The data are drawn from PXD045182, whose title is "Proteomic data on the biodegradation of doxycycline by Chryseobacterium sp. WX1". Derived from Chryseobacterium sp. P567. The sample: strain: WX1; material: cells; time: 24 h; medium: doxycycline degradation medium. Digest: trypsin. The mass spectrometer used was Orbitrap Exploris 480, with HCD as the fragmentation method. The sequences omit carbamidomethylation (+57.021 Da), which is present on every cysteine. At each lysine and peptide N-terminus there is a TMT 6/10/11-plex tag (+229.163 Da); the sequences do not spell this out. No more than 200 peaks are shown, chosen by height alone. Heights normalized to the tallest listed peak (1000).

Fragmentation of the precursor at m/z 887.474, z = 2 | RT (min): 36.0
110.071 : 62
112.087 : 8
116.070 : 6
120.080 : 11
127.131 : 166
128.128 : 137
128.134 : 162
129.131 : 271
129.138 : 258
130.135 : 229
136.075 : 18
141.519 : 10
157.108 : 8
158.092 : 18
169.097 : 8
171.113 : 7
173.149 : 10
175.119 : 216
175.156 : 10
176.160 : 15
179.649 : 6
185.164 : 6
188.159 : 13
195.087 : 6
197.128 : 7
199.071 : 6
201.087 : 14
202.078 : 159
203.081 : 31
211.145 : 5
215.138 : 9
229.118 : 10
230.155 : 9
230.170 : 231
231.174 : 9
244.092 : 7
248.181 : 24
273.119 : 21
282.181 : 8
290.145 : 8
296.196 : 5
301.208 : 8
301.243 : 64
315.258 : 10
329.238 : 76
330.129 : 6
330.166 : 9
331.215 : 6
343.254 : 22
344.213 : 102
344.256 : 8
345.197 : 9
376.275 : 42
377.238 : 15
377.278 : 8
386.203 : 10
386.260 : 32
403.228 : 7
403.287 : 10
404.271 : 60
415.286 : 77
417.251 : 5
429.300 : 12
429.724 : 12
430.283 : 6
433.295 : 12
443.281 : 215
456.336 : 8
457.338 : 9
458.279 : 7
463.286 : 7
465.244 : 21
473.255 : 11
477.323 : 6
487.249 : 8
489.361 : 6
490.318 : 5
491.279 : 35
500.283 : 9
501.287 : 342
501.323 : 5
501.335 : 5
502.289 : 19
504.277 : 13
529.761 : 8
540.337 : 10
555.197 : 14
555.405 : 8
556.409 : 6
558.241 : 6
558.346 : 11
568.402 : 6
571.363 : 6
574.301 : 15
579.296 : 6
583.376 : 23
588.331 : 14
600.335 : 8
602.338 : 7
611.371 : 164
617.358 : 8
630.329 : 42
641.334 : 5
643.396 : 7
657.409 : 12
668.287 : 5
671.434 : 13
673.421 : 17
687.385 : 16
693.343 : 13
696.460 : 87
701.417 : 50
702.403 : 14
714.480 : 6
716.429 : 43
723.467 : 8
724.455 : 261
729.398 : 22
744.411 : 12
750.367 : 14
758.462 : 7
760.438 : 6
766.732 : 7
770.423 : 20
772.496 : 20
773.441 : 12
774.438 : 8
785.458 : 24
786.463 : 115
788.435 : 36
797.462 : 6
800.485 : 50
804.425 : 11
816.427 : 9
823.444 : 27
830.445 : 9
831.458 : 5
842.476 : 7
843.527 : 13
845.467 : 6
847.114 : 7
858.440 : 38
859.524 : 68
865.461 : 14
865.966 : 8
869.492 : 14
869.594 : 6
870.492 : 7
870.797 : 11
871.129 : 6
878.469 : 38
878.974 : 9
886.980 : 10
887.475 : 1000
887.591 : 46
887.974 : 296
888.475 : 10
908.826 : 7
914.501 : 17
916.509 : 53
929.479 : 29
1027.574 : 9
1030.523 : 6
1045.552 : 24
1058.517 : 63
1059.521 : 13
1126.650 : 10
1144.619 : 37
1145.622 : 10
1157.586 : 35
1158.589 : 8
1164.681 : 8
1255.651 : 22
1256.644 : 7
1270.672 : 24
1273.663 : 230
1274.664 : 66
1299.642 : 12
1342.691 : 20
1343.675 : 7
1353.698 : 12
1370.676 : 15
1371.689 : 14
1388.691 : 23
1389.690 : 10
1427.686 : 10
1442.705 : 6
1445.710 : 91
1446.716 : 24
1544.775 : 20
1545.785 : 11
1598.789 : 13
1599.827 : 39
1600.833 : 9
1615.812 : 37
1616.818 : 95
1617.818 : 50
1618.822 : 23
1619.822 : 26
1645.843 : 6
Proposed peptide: VGDEVEAEVLTLDR
Confidence: 0.99
PTMs: only the fixed ones
Chemical formula: C73[13C]4H129N18[15N]O28
Calculated mass: 1772.9359 Da
Matched intensity: 61%
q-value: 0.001
Observed mass: 1772.933 Da
Residues the ladder does not order: none
Ions assigned: 175.119: y1, 290.145: y2, 403.228: y3, 504.277: y4, 617.358: y5, 716.429: y6, 845.467: y7, 916.509: y8, 1045.552: y9, 1144.619: y10, 1273.663: y11, 1388.691: y12, 1445.710: y13, 329.238: b1, 386.260: b2, 501.287: b3, 630.329: b4, 729.398: b5, 858.440: b6, 929.479: b7, 1058.517: b8, 1157.586: b9, 1270.672: b10, 1599.827: b13, 157.108: y1-H2O, 158.092: y1-NH3, 273.119: y2-NH3, 386.203: y3-NH3, 487.249: y4-NH3, 600.335: y5-NH3, 1255.651: y11-H2O, 1370.676: y12-H2O, 1353.698: b11-H2O, 301.243: a1, 602.338: a4, 830.445: a6, 1030.523: a8, 878.469: precursor-H2O^2, 887.475: precursor^2, 330.129: int(EAE), 330.166: int(TLD), 112.087: imm R-NH3, 230.170: intact tag, 127.131: reporter ion, 128.128: reporter ion, 128.134: reporter ion, 129.131: reporter ion, 129.138: reporter ion, 130.135: reporter ion, 231.174: intact tag M+1, 502.289: b3 M+1, 878.974: precursor-H2O^2 M+1, 887.974: precursor^2 M+1, 888.475: precursor^2 M+2, 1059.521: b8 M+1, 1145.622: y10 M+1, 1158.589: b9 M+1, 1256.644: y11-H2O M+1, 1274.664: y11 M+1, 1371.689: y12-H2O M+1, 1389.690: y12 M+1, 1446.716: y13 M+1, 1600.833: b13 M+1